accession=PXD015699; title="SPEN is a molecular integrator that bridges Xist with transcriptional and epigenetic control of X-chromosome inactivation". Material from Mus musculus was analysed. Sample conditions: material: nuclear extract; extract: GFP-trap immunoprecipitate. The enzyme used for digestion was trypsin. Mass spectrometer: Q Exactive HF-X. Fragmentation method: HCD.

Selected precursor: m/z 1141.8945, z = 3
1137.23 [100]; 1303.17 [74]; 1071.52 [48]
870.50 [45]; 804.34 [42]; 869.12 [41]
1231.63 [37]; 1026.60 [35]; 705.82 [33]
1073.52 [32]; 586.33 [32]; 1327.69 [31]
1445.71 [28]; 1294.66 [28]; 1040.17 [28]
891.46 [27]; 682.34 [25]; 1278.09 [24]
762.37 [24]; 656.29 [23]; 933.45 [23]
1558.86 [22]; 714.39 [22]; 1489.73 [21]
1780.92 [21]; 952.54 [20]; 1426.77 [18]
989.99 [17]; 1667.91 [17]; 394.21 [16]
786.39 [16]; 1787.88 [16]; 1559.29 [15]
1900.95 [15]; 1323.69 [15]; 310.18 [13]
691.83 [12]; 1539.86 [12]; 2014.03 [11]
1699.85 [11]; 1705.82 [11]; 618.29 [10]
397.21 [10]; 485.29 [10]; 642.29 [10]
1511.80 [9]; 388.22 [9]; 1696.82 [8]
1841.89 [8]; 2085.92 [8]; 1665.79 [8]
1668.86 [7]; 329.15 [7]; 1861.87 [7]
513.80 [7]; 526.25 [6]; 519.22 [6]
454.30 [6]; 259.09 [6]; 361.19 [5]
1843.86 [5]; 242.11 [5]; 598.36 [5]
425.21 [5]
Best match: KGEREEMQDAHVILNDITQECNPPSSLITR
ID confidence: low, 60%
Other candidates: something unlisted (low, 40%)
Fragment annotation: 870.50 y8 | 705.82 b12++ | 1445.71 y13 | 762.37 b13++ | 656.29 b11++ | 933.45 b16++ | 989.99 b17++ | 1787.88 y16 | 1900.95 y17 | 2014.03 y18